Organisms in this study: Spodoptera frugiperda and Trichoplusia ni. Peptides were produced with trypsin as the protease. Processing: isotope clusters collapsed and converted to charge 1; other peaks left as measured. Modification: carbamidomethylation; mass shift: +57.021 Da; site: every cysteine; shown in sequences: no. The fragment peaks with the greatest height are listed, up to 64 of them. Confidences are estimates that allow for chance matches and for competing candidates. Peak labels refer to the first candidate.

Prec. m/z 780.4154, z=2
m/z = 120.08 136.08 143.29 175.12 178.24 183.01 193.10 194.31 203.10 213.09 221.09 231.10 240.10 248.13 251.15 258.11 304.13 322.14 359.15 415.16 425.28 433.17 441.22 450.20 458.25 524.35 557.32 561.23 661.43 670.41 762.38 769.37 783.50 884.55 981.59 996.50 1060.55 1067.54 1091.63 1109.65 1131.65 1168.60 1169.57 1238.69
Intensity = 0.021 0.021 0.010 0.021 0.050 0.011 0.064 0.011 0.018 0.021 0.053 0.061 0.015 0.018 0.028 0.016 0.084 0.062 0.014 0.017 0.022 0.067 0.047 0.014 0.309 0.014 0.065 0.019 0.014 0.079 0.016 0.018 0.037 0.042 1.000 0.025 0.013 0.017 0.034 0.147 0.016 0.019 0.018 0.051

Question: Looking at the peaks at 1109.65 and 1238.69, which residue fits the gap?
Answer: A gap of 129.04 fits glutamate (E), residue mass 129.04.

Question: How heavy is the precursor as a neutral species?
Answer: That works out to 1558.816 Da: (m/z − 1.00728) × 2.

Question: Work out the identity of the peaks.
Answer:
ion	m/z
imm. Y	136.08
y1	175.12
a2	193.10
internal TE-CO	203.10
internal TE-H2O	213.09
b2	221.09
internal TE	231.10
internal EQ-H2O	240.10
internal EQ	258.11
b3-H2O	304.13
b3	322.14
internal TEQ	359.15
internal PTLL	425.28
b4-H2O	433.17
y3-NH3	441.22
y3	458.25
internal PTLLV	524.35
y4	557.32
b5-H2O	561.23
y5	670.41
y6	783.50
y7	884.55
y8	981.59
y9-H2O	1091.63
y9	1109.65
y10	1238.69

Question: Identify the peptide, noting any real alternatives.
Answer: GYTEQPTLLVPWR
Probability correct: 99%

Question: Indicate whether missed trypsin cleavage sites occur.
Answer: Zero.

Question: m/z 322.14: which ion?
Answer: At m/z 322.14 the ion is b3, which denotes the first 3 residues (GYT), charge 1+.

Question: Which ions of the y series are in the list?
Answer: y1, y3, y4, y5, y6, y7, y8, y9 and y10.